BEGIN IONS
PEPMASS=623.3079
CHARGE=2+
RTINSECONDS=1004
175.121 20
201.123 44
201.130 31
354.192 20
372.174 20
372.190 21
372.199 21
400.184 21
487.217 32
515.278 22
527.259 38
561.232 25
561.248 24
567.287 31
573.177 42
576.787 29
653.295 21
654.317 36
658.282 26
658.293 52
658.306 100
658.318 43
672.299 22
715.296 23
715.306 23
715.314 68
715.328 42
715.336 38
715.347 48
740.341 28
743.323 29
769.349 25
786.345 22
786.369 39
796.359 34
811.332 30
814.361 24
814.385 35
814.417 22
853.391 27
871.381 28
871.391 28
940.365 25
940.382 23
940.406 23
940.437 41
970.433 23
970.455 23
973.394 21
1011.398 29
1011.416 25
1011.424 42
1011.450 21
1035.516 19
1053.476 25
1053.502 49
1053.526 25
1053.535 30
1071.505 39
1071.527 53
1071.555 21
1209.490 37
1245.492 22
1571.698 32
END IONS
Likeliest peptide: DGGGLSGGAAAGVTVG, very strong
Error: +1.2 ppm | Bond coverage: 8 of 15 | From protein: Macrophage-expressed gene 1 protein (MPEG1, Q2M385) | Position in protein: 648-663 | Precursor neutral mass: 1244.601 Da | Stretches of unproven order: D1-L5, G7-A9, V15-G16
Peak annotations: 400.184 (b5); 487.217 (b6); 672.299 (b9); 743.323 (b10); 814.361 (b11); 871.391 (b12); 970.455 (b13); 1071.505 (b14); 796.359 (b11-H2O); 853.391 (b12-H2O); 1053.502 (b14-H2O); 372.190 (a5); 715.336 (a10); 786.369 (a11)

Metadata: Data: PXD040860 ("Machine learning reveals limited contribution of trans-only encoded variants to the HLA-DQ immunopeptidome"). The sample derives from Homo sapiens. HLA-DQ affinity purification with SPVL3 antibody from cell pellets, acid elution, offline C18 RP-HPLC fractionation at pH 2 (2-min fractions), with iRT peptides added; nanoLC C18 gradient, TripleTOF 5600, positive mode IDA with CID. Recorded for this sample: run type: fraction series; strain: IHW09090; material: HLA-homozygous B lymphoblastoid cells; medium: RPMI with 15% fetal bovine serum and sodium pyruvate; extract: HLA-DQ-bound peptides (SPVL3 antibody affinity eluate); fraction: RP-HPLC fraction 18. The peptides went into the measurement without being digested by a protease. The mass spectrometer was TripleTOF 5600.